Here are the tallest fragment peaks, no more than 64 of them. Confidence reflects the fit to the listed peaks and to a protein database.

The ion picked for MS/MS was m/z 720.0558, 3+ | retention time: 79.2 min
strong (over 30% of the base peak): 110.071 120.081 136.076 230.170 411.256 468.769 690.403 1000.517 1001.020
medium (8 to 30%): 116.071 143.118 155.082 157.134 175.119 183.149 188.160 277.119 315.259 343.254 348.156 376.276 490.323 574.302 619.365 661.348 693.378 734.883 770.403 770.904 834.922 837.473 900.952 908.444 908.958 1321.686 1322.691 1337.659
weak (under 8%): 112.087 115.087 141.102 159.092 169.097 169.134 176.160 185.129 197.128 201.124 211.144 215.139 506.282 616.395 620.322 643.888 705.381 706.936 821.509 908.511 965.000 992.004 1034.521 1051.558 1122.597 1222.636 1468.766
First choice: [TMT6plex]-IFEAFAQADDSTTRK[TMT6plex]
Est. probability: 0.99
Modified residues: a TMT 6/10/11-plex tag on the N-terminus and a TMT 6/10/11-plex tag on K15; Molecular formula: C90[13C]8H154N22[15N]2O30; Monoisotopic mass: 2157.1472 Da; Precursor mass error: -0.7 ppm; Share of listed intensity explained: 55%; Bonds covered: 11 of 14; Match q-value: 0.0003; Observed mass: 2157.146 Da; Stretches of unproven order: S11-R14
Fragment ions:
376.28	y_1
821.51	y_5
411.26	y_5^2+
468.77	y_6^2+
1051.56	y_7
1122.60	y_8
1321.69	y_10
661.35	y_10^2+
1468.77	y_11
734.88	y_11^2+
770.40	y_12^2+
834.92	y_13^2+
343.25	b_1
490.32	b_2
619.37	b_3
690.40	b_4
837.47	b_5
908.51	b_6
1222.64	b_9
1337.66	b_10
616.40	y_3-17
315.26	a_1
277.12	internal FE
348.16	internal FEA
112.09	imm(R-17)
120.08	imm(F)
230.17	intact tag
770.90	y_12^2+ iso1
1322.69	y_10 iso1

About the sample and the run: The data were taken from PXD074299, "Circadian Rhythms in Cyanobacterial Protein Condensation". Organism of origin: Synechococcus elongatus PCC 7942 = FACHB-805. Conditions of this sample: strain: PCC 7942; time: dawn; extract: insoluble pellet fraction. The protease here was trypsin. Peptides were fragmented with HCD and the spectra were recorded on Orbitrap Fusion Lumos.